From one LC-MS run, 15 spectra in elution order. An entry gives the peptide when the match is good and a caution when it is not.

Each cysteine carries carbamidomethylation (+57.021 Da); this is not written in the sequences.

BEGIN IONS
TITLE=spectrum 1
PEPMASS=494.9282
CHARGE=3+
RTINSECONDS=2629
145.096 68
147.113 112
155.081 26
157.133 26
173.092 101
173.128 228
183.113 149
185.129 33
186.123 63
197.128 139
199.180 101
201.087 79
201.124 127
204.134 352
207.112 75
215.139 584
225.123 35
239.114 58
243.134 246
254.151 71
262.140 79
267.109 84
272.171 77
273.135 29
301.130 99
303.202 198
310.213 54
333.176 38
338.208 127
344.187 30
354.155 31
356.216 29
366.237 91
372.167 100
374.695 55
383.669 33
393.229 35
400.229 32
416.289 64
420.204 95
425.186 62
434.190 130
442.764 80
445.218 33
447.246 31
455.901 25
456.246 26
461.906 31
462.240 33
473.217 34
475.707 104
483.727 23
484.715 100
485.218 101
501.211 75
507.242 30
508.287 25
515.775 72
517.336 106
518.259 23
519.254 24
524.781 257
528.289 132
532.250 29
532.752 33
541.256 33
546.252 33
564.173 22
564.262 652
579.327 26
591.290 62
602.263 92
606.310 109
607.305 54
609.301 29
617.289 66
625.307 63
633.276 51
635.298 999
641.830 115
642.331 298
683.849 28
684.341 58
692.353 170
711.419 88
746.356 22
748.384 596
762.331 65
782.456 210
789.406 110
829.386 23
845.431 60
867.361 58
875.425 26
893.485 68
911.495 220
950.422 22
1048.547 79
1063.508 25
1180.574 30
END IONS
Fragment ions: 147.113 y1+; 204.134 y2+; 303.202 y3+; 416.289 y4+; 517.336 y5+; 711.419 y7+; 356.216 y7++; 782.456 y8+; 911.495 y9+; 456.246 y9++; 1048.547 y10+; 524.781 y10++; 606.310 y11++; 641.830 y12++; 692.353 y13++; 461.906 y13+++; 201.124 b2+; 829.386 b8+; 483.727 b9++; 1180.574 b11+; 186.123 y2-H2O+; 893.485 y9-H2O+; 447.246 y9-H2O++; 515.775 y10-H2O++; 683.849 y13-NH3++; 183.113 b2-H2O+; 254.151 b3-H2O+; 173.128 a2+; 372.167 int. AYH; 473.217 int. TAYH; 501.211 int. AYHE; 462.240 y13+++ iso1
Interpretation: VTAYHEAGHTLVGK
Posterior probability: 99%

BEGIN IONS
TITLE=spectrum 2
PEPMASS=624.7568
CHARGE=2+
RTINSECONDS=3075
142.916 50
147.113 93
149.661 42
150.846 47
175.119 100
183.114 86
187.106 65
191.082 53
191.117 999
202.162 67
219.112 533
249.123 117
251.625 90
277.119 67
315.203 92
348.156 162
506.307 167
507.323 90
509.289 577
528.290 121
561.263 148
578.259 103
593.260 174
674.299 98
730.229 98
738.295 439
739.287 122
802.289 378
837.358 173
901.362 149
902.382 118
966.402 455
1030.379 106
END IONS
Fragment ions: 147.113 y1+; 802.289 y6+; 901.362 y7+; 219.112 b2+; 348.156 b3+; 277.119 y2-NH3+; 578.259 y5-CH4SO+; 738.295 y6-CH4SO+; 837.358 y7-CH4SO+; 966.402 y8-CH4SO+; 191.117 a2+
Interpretation: AFEVCNM(ox)SM(ox)K
Posterior probability: 90%

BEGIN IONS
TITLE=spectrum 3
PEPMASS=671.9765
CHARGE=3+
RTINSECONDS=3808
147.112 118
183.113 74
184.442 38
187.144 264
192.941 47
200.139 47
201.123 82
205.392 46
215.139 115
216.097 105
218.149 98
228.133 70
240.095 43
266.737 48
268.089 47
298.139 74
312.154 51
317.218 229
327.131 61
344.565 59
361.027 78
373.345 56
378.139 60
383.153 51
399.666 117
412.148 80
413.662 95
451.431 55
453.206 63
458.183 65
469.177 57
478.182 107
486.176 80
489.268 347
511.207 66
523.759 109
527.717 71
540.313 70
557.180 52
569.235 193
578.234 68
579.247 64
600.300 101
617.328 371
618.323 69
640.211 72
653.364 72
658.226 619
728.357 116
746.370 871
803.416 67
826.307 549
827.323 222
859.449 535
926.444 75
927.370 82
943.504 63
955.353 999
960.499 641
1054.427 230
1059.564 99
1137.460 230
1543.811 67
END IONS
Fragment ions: 147.112 y1+; 218.149 y2+; 317.218 y3+; 489.268 y5+; 617.328 y6+; 746.370 y7+; 859.449 y8+; 960.499 y9+; 1059.564 y10+; 486.176 b4+; 658.226 b6+; 378.139 b7++; 826.307 b8+; 413.662 b8++; 955.353 b9+; 478.182 b9++; 1054.427 b10+; 527.717 b10++; 578.234 b11++; 200.139 y2-H2O+; 201.123 y2-NH3+; 600.300 y6-NH3+; 728.357 y7-H2O+; 640.211 b6-H2O+; 469.177 b9-H2O++; 1137.460 b11-H2O+; 569.235 b11-H2O++; 458.183 a4+; 187.144 int. TL-CO; 215.139 int. TL; 298.139 int. PAE
Interpretation: TCSHGDPAEVTLEQGDVAK
Posterior probability: 99%

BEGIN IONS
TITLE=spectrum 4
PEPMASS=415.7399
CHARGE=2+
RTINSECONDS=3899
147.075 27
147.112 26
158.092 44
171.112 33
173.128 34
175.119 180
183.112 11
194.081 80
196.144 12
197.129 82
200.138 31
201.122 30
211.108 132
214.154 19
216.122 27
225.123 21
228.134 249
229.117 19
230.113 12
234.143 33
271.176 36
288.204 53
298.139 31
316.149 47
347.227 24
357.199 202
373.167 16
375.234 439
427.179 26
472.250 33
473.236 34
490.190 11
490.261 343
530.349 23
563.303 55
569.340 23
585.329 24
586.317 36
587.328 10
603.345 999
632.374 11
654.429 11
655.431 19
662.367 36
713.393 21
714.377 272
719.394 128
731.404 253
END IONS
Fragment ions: 175.119 y1+; 288.204 y2+; 375.234 y3+; 490.261 y4+; 603.345 y5+; 731.404 y6+; 228.134 b2+; 158.092 y1-NH3+; 271.176 y2-NH3+; 472.250 y4-H2O+; 473.236 y4-NH3+; 585.329 y5-H2O+; 586.317 y5-NH3+; 713.393 y6-H2O+; 714.377 y6-NH3+; 357.199 y6-H2O++; 211.108 b2-NH3+; 200.138 a2+; 173.128 int. SL-CO; 183.112 int. SL-H2O; 201.122 int. SL; 229.117 int. LD; 298.139 int. LDS-H2O; 316.149 int. LDS
Interpretation: VQLDSLR
Posterior probability: 99%

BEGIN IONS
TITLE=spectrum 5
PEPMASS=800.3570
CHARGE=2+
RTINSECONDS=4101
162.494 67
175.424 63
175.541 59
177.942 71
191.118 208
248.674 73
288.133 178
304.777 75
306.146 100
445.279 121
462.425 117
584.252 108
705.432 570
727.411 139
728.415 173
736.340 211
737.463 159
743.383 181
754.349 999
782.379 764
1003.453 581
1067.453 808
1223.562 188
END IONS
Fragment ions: 445.279 y4+; 1067.453 y9+; 1223.562 y11+; 306.146 b3+; 1003.453 y9-CH4SO+; 288.133 b3-H2O+; 191.118 a2+
Interpretation: AFSAGVGCEEM(ox)GIQK
Posterior probability: 90%

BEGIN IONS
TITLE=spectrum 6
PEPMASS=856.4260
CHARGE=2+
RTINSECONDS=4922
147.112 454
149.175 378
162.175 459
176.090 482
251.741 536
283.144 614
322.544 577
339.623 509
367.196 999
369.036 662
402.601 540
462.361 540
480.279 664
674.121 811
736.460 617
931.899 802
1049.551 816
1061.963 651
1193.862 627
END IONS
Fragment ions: 147.112 y1+; 367.196 y3+; 480.279 y4+; 1049.551 y10+; 283.144 a2+
Interpretation: FYQSHGINDAVLGYK
Posterior probability: 90%

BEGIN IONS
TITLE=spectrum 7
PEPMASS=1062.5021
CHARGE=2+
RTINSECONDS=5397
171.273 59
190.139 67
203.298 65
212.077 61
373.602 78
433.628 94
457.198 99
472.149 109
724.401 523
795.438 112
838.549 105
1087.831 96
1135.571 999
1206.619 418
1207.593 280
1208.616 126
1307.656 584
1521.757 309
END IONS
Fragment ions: 724.401 y7+; 795.438 y8+; 1135.571 y11+; 1206.619 y12+; 1307.656 y13+; 1521.757 y15+; 472.149 b5-H2O+
Interpretation: GMEGDIDVTAPDQAPQGPTPK
Posterior probability: 90%

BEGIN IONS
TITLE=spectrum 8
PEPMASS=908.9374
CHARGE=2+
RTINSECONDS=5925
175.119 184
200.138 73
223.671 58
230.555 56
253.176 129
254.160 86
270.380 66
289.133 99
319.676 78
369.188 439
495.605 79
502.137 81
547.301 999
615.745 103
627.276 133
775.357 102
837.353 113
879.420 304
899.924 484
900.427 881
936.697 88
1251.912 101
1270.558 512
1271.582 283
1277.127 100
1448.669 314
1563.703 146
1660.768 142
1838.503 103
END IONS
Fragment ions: 175.119 y1+; 547.301 y5+; 1448.669 y13+; 1563.703 y14+; 1660.768 y15+; 254.160 b2+; 369.188 b3+; 627.276 b5+; 1270.558 b11+; 289.133 y2-NH3+; 775.357 y7-H2O+; 899.924 prec-H2O++; 900.427 prec-NH3++
Interpretation: RPDEEVQVAMDAAVMR
Posterior probability: 90%

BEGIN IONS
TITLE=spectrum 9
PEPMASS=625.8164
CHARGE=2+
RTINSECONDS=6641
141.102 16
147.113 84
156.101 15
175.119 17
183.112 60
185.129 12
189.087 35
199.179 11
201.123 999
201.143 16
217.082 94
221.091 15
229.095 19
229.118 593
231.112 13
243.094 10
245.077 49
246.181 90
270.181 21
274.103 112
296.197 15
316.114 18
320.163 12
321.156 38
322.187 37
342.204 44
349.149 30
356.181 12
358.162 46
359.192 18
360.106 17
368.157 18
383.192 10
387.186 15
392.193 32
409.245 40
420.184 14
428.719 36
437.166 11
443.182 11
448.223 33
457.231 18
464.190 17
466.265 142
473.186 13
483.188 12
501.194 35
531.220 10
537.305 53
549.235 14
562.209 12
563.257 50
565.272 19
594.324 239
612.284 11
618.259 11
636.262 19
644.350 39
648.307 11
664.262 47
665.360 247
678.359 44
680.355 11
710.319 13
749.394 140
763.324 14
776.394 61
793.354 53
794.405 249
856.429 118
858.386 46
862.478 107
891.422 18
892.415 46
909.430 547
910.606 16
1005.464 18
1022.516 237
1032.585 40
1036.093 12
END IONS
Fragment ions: 147.113 y1+; 246.181 y2+; 409.245 y3+; 466.265 y4+; 537.305 y5+; 594.324 y6+; 665.360 y7+; 794.405 y8+; 909.430 y9+; 1022.516 y10+; 229.118 b2+; 342.204 b3+; 457.231 b4+; 1005.464 b10+; 776.394 y8-H2O+; 891.422 y9-H2O+; 892.415 y9-NH3+; 201.123 a2+; 217.082 int. DE-CO; 221.091 int. GY; 245.077 int. DE; 316.114 int. DEA; 320.163 int. GYV; 349.149 int. GAGY; 358.162 int. LDE
Interpretation: DLLDEAGAGYVK
Posterior probability: 99%

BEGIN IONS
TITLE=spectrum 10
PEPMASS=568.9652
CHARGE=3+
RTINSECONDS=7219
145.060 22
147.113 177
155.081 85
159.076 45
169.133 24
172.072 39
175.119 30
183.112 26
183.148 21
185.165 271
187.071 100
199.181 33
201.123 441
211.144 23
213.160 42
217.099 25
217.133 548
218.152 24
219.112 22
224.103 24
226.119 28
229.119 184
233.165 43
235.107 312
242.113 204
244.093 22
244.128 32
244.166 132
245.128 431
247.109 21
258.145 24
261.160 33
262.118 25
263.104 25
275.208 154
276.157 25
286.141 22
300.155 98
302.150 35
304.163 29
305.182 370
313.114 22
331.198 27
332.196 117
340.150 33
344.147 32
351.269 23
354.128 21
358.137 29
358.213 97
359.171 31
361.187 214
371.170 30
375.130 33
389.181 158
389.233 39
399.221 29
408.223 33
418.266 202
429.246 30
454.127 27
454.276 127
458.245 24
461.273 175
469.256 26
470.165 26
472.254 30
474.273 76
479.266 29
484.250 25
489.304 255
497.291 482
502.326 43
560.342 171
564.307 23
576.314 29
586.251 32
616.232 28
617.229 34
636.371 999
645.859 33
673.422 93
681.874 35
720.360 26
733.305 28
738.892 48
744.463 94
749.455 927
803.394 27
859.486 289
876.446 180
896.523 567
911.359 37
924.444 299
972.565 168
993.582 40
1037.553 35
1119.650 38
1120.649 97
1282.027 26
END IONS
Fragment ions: 147.113 y1+; 275.208 y2+; 461.273 y4+; 560.342 y5+; 673.422 y6+; 744.463 y7+; 859.486 y8+; 972.565 y9+; 1119.650 y10+; 645.859 y12++; 738.892 y14++; 229.119 b2+; 344.147 b3+; 586.251 b6+; 733.305 b7+; 201.123 a2+
Interpretation: VEDAGNFLDALVADKK
Posterior probability: 99%
Probable co-eluting peptide: SGPFIFAISAK/2 at m/z 569.32, with 145.060 b2+; 218.152 y2+; 242.113 b3+; 305.182 y3+; 389.181 b4+; 418.266 y4+; 489.304 y5+; 636.371 y6+; 749.455 y7+; 896.523 y8+; 993.582 y9+

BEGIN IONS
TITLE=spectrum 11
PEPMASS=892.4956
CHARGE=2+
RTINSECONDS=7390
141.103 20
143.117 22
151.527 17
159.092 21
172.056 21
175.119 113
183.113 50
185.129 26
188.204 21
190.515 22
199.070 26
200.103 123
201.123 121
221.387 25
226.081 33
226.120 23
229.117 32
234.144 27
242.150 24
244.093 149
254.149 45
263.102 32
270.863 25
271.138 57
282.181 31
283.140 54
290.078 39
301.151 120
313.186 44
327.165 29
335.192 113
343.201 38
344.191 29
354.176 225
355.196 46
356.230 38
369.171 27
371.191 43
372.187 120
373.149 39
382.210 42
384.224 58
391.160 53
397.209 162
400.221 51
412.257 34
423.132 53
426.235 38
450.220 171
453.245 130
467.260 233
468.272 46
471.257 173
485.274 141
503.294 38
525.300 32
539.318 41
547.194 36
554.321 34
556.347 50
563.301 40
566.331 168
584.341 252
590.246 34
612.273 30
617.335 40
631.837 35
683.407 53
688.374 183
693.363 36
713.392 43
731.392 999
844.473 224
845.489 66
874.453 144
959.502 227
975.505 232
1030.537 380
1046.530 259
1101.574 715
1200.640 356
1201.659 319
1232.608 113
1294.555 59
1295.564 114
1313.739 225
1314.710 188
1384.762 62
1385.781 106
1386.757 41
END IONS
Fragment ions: 234.144 y2+; 335.192 y3+; 450.220 y4+; 563.301 y5+; 731.392 y7+; 844.473 y8+; 959.502 y9+; 1030.537 y10+; 1101.574 y11+; 1200.640 y12+; 1313.739 y13+; 1384.762 y14+; 201.123 b2+; 400.221 b5+; 471.257 b6+; 584.341 b7+; 683.407 b8+; 713.392 y7-H2O+; 183.113 b2-H2O+; 254.149 b3-H2O+; 382.210 b5-H2O+; 453.245 b6-H2O+; 566.331 b7-H2O+; 556.347 a7+; 185.129 int. AL; 200.103 int. AGA; 229.117 int. DI; 242.150 int. VAA; 271.138 int. AGAA; 282.181 int. IPA; 301.151 int. TAGA; 313.186 int. GAAL; 371.191 int. AADI; 397.209 int. ADIP
Interpretation: VTAGAALVAADIPALDTSK
Posterior probability: 99%
Probable co-eluting peptide: FDCEWATWANGTAVR/2 at m/z 892.40, with 175.119 y1+; 263.102 b2+; 423.132 b3+; 503.294 y5+; 617.335 y6+; 688.374 y7+; 874.453 y8+; 975.505 y9+; 1046.530 y10+; 1232.608 y11+

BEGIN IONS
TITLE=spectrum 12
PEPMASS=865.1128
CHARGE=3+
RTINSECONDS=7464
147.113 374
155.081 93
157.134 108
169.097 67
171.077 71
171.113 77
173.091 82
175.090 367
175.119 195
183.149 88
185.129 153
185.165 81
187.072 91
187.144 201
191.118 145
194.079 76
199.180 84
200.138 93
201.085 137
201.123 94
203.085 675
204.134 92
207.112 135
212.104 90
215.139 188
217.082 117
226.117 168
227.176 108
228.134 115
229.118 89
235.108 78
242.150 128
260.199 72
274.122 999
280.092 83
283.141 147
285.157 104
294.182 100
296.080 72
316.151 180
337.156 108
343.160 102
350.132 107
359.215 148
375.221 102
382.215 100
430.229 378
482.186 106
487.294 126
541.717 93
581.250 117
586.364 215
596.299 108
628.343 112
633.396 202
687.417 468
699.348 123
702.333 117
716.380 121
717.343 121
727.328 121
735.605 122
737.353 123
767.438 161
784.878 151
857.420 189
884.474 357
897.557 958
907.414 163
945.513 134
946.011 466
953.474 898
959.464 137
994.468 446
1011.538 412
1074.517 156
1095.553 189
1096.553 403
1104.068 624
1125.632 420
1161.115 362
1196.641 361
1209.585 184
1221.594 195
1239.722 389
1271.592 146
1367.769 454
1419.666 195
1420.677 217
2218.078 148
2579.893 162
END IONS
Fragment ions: 175.119 y1+; 487.294 y4+; 586.364 y5+; 687.417 y6+; 897.557 y8+; 1125.632 y10+; 1367.769 y12+; 945.513 y18++; 1104.068 y21++; 203.085 b2+; 274.122 b3+; 1095.553 y21-NH3++; 175.090 a2+; 228.134 int. GGI; 242.150 int. ALG
Interpretation: MAALGEMSGGIAHEINNPLTVIQAR
Posterior probability: 90%

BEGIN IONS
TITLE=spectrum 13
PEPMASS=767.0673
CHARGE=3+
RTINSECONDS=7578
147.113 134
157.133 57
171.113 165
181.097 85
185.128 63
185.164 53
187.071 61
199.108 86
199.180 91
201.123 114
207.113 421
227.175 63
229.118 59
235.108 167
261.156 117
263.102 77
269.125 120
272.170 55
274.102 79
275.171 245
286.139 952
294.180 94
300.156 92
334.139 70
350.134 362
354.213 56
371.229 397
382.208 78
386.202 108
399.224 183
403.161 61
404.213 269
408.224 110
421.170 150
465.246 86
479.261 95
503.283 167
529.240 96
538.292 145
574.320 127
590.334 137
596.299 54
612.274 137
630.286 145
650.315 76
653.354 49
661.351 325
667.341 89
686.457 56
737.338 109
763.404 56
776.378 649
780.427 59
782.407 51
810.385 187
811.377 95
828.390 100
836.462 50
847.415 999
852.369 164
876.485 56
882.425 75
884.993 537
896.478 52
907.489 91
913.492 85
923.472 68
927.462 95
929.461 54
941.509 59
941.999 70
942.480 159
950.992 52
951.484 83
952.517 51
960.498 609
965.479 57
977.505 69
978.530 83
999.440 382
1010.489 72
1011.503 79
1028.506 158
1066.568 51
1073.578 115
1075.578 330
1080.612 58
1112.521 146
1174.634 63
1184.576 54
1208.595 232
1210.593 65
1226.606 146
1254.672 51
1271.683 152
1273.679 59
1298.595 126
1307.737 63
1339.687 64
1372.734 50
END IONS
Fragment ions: 147.113 y1+; 275.171 y3+; 404.213 y4+; 503.283 y5+; 574.320 y6+; 661.351 y7+; 776.378 y8+; 847.415 y9+; 960.498 y10+; 1073.578 y11+; 1174.634 y12+; 1271.683 y13+; 1372.734 y14+; 950.992 y19++; 171.113 b2+; 286.139 b3+; 399.224 b4+; 667.341 b7+; 780.427 b8+; 927.462 b9+; 1028.506 b10+; 1226.606 b12+; 1339.687 b13+; 201.123 y2-NH3+; 386.202 y4-H2O+; 942.480 y10-H2O+; 650.315 b7-NH3+; 763.404 b8-NH3+; 1010.489 b10-H2O+; 1208.595 b12-H2O+; 371.229 a4+; 157.133 int. LA-CO; 181.097 int. TP-H2O; 185.128 int. LA; 187.071 int. AD; 199.108 int. TP; 199.180 int. IL-CO; 227.175 int. IL; 229.118 int. DL; 269.125 int. PGN; 274.102 int. ADS; 300.156 int. TPT; 382.208 int. LPGN; 529.240 int. PGNLM(ox)
Interpretation: LGDLPGNLM(ox)TPTILADSAVEGAK
Posterior probability: 99%
Probable co-eluting peptide: SFDALFDEEAFNK/2 at m/z 766.85, with 235.108 b2+; 261.156 y2+; 350.134 b3+; 408.224 y3+; 421.170 b4+; 479.261 y4+; 852.369 y7+; 999.440 y8+; 1112.521 y9+; 1298.595 y11+

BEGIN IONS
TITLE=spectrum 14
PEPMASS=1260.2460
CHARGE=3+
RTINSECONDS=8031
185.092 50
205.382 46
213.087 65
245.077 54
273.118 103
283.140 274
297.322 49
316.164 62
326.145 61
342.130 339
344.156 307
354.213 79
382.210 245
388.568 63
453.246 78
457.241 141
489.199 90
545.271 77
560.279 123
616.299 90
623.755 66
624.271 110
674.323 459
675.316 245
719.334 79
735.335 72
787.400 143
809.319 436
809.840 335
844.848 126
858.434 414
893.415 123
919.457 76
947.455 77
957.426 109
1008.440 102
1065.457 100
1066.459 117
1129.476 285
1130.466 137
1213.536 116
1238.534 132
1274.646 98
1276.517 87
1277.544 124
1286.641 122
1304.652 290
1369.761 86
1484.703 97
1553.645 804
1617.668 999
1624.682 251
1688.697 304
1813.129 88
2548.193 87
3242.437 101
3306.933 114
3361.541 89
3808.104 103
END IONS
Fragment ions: 624.271 y5+; 957.426 y8+; 1129.476 y10+; 1276.517 y11+; 1617.668 y14+; 809.319 y14++; 1688.697 y15+; 844.848 y15++; 273.118 b3+; 344.156 b4+; 457.241 b5+; 919.457 b9+; 1304.652 b14+; 3242.437 b32+; 560.279 y5-CH4SO+; 893.415 y8-CH4SO+; 1008.440 y9-CH4SO+; 1065.457 y10-CH4SO+; 1553.645 y14-CH4SO+; 1624.682 y15-CH4SO+; 326.145 b4-H2O+; 1286.641 b14-H2O+; 316.164 a4+; 283.140 int. PGQ; 342.130 int. PDE; 382.210 int. PGQV; 489.199 int. PDEF; 545.271 int. PGQVY; 1066.459 y10-CH4SO+ iso1
Interpretation: GSQAIIDFSGGSLAPGQVYELAPDEFGDTTMSQSM(ox)R
Posterior probability: 80%
Could also be: GSQAIIDFSGGSLAPGQVYELAPDEFGDTTM(ox)SQSMR (10%)

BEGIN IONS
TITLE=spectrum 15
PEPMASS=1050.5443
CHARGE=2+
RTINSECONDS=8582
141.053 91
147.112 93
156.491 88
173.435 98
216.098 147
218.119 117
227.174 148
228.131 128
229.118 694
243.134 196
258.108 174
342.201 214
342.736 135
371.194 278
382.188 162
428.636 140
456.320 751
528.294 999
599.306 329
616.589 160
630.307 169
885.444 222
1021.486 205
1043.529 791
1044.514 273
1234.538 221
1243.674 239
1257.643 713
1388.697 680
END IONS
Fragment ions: 147.112 y1+; 528.294 y4+; 885.444 y7+; 1043.529 y9+; 1257.643 y11+; 1388.697 y12+; 229.118 b2+; 342.201 b3+; 599.306 b5+; 227.174 int. LI; 243.134 int. IE; 258.108 int. EQ; 371.194 int. IEQ; 382.188 int. PHF
Interpretation: DLIEQLMTIASLDEPHFK
Posterior probability: 90%

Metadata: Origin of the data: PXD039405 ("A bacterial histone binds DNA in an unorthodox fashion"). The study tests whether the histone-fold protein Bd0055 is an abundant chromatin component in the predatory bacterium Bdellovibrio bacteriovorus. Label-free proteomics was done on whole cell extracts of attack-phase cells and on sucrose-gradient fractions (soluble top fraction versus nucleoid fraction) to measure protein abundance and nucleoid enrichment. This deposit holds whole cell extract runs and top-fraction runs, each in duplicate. Recorded for this sample: organism: Bdellovibrio bacteriovorus; material: cells; extract: whole cell extract; method: Q Exactive, HCD, 120 min gradient. Proteolysis was carried out with trypsin. The technique used to fragment the peptides was HCD.